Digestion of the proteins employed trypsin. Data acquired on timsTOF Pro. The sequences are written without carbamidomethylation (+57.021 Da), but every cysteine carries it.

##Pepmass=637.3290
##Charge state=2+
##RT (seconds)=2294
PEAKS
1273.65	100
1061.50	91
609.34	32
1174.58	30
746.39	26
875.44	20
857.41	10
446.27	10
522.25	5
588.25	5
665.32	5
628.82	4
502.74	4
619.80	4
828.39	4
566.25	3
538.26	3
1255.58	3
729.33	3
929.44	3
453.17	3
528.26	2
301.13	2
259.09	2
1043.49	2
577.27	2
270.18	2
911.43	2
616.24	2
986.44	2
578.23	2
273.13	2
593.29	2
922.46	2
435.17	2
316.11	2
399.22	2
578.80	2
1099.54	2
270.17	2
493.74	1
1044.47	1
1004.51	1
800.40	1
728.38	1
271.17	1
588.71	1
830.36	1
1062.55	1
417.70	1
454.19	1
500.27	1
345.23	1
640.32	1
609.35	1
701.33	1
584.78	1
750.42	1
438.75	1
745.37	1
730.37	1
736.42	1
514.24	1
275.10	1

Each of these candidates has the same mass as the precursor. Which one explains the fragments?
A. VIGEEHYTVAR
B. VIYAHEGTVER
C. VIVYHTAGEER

A, which is VIGEEHYTVAR.

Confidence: almost certain, 99%
Annotated peaks:
  345.23 y3
  446.27 y4
  609.34 y5
  746.39 y6
  875.44 y7
  502.74 y8++
  1061.50 y9
  1174.58 y10
  270.18 b3
  399.22 b4
  528.26 b5
  665.32 b6
  828.39 b7
  929.44 b8
  1099.54 b10
  728.38 y6-H2O
  493.74 y8-H2O++
  1043.49 y9-H2O
  1044.47 y9-NH3
  522.25 y9-H2O++
  911.43 b8-H2O
  500.27 a5
  628.82 precursor-NH3++
  1273.65 precursor
  259.09 internal EE
  301.13 internal HY
  316.11 internal GEE
  453.17 internal GEEH